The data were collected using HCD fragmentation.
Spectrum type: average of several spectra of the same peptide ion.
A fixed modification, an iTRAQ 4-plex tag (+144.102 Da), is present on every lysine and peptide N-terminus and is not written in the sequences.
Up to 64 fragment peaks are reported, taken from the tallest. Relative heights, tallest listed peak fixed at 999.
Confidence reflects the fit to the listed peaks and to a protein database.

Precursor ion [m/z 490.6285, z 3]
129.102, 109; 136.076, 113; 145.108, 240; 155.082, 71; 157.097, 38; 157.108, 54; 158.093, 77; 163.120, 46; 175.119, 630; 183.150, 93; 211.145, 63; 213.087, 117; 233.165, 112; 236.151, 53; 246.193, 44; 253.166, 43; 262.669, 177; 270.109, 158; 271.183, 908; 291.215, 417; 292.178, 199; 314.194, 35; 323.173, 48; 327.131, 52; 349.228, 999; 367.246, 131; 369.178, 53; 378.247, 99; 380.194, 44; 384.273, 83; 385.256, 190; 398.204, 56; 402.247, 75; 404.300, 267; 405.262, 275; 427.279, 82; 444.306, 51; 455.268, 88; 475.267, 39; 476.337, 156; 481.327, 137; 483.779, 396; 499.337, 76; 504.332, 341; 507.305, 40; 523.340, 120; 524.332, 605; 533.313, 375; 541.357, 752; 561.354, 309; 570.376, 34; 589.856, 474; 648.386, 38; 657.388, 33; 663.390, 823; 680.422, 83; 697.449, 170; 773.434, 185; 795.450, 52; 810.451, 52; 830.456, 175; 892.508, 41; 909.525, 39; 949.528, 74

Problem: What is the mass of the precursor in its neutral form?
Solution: Mass (neutral) 1468.864 Da, computed as (m/z − 1.00728) × 3.

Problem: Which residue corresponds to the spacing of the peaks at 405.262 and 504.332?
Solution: Observed 99.070, residue mass 99.068, matched to valine (V).

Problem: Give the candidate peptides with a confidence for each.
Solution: FLVGPDGVPLRR
Confidence in the match: high
Close rivals: none in contention

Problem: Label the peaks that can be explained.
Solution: y6(2+) at 349.228, y4(2+) at 271.183, y4 at 541.357, y1 at 175.119, y4-NH3 at 524.332, y11(2+) at 589.856, y9(2+) at 483.779, y10(2+) at 533.313, b3 at 504.332, b4 at 561.354, b2 at 405.262, cleaved tag at 145.108, b1 at 292.178, b6 at 773.434, y4-NH3(2+) at 262.669, b7 at 830.456, y6 at 697.449, internal-GPD at 270.109, a3 at 476.337, internal-PLR at 367.246, y4-H2O at 523.340, internal-PD at 213.087, internal-VG-CO at 129.102, internal-PL-CO at 183.150, y8(2+) at 455.268, y6-NH3 at 680.422, y3-NH3 at 427.279, y1-NH3 at 158.093, y9-NH3 at 949.528, internal-GP at 155.082, internal-PL at 211.145, y1-H2O at 157.108, internal-VGPD at 369.178, internal-GPDG at 327.131, y7-NH3 at 795.450, y3 at 444.306, y8-NH3 at 892.508, y9-NH3(2+) at 475.267, y8 at 909.525, b11(2+) at 648.386, internal-VG at 157.097, y2-NH3 at 314.194